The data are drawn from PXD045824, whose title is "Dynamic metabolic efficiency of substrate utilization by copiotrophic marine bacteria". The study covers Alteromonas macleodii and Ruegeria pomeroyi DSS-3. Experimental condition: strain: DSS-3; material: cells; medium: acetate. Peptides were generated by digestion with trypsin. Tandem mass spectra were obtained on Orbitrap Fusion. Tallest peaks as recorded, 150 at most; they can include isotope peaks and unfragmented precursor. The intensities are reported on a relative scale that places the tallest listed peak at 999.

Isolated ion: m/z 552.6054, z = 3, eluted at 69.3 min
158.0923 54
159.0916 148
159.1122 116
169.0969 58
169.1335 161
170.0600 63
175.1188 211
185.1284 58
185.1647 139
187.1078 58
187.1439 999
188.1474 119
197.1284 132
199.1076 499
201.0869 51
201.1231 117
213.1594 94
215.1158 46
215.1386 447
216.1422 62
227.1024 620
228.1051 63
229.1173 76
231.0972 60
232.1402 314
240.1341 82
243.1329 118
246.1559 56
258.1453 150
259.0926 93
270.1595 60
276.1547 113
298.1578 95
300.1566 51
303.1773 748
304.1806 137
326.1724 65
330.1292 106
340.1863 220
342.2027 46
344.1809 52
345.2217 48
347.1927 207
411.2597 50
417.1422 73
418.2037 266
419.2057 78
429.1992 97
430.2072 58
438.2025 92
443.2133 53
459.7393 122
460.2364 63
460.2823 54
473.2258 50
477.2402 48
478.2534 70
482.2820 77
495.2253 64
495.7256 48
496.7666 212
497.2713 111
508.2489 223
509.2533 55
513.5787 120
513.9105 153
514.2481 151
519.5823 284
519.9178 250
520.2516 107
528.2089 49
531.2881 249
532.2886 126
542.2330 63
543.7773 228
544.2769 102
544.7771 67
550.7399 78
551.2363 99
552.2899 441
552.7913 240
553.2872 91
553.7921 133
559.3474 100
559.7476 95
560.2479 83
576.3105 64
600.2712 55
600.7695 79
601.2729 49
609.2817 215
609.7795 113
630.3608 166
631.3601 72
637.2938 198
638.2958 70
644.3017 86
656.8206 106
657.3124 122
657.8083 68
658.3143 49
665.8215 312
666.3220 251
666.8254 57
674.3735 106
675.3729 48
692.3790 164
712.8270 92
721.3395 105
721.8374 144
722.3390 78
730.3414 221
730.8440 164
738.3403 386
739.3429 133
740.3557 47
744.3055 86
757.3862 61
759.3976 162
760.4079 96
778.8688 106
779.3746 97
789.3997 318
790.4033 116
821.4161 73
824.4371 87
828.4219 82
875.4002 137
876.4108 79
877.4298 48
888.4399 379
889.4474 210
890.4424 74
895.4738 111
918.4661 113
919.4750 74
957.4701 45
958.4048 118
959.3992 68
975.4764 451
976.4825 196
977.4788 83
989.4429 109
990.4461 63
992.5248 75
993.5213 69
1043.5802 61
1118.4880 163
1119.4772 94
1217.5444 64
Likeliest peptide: VPELVENHTEFEGR
Est. probability: 0.99
Theoretical neutral mass: 1654.7951 Da
Backbone bonds with an ion: 12 of 13
From protein: TRAP dicarboxylate transporter, DctP subunit (SPO3693, Q5LM71)
Residues: 239-252
Protein's organism: Ruegeria pomeroyi
Residues whose order the peaks leave open: F11-E12
Ion assignments: y(6) = 738.3403, y(2) = 232.1402, y(11)++ = 665.8215, y(13)+++ = 519.5823, y(11)++ 13C = 666.3220, y(13)+++ 13C = 519.9178, y(4) = 508.2489, y(12)++ = 730.3414, PEL internal = 340.1863, y(10)++ = 609.2817, y(1) = 175.1188, y(5) = 637.2938, y(12)++ 13C = 730.8440, y(9) = 1118.4880, a(2) = 169.1335, y(12)-NH3++ = 721.8374, y(7) = 875.4002, y(6) 13C = 739.3429, b(2) = 197.1284, b(8)++ = 459.7393, y(11)-NH3++ = 657.3124, y(10)++ 13C = 609.7795, b(8) = 918.4661, y(8) = 989.4429, y(13)+++ 13C2 = 520.2516, y(11)-H2O++ = 656.8206, y(13)++ = 778.8688, y(12)-H2O++ = 721.3395, y(9)-H2O++ 13C = 551.2363, y(7)-H2O++ = 429.1992, y(13)++ 13C = 779.3746, y(9)++ = 559.7476, y(7)++ = 438.2025, y(9)++ 13C = 560.2479, y(7) 13C = 876.4108, y(10)-NH3++ = 600.7695, y(9)-H2O++ = 550.7399, y(12)-NH3++ 13C = 722.3390, b(8) 13C = 919.4750, y(5) 13C = 638.2958, y(11)-NH3++ 13C = 657.8083, b(3) = 326.1724, y(10) = 1217.5444, y(8)++ = 495.2253, y(8) 13C = 990.4461, b(8)++ 13C = 460.2364, y(11)++ 13C2 = 666.8254, y(4) 13C = 509.2533, y(10)-H2O++ = 600.2712, y(1)-NH3 = 158.0923, y(10)-NH3++ 13C = 601.2729, y(11)-NH3++ 13C2 = 658.3143, y(8)++ 13C = 495.7256, y(2)-NH3 = 215.1158, ELV internal = 342.2027